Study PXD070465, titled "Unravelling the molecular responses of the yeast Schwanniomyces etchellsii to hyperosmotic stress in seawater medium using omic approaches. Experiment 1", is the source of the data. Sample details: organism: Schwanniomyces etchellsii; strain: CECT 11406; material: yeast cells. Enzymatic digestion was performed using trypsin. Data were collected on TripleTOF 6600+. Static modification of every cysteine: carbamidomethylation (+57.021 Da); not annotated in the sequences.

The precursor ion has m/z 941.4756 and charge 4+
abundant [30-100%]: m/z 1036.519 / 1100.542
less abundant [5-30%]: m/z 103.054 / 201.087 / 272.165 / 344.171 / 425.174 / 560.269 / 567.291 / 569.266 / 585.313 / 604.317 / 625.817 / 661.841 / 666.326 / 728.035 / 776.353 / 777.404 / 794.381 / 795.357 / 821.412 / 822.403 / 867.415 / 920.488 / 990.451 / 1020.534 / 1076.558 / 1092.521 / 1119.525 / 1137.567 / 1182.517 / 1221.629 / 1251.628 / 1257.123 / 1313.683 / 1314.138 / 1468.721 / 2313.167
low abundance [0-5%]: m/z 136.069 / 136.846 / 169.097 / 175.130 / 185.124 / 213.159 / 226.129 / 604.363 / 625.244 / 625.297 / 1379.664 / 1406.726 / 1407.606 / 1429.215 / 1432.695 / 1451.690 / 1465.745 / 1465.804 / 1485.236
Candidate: GHTEAAVQLTELAELQPAAVICELVRDEDGLMQR 90%
Modifications: only the fixed ones | Error: +0.4 ppm | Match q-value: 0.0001 | Stretches of unproven order: G1-E4, A5-V7, L9-E11, P17-V20, I21-V25, R26-D29, G30-R34
Marked peaks: y5 = 604.317, y9 = 1119.525, y9^2 = 560.269, y14^2 = 867.415, y18^2 = 1036.519, y19^2 = 1100.542, y20 = 2313.167, y21^2 = 1221.629, y22^2 = 1257.123, y23^2 = 1313.683, y26^2 = 1485.236, b4 = 425.174, b7 = 666.326, b8 = 794.381, b11 = 1137.567, b12^2 = 625.817, b8-H2O = 776.353, b14-H2O = 1432.695, internal PA = 169.097, internal EA = 201.087, internal VI = 213.159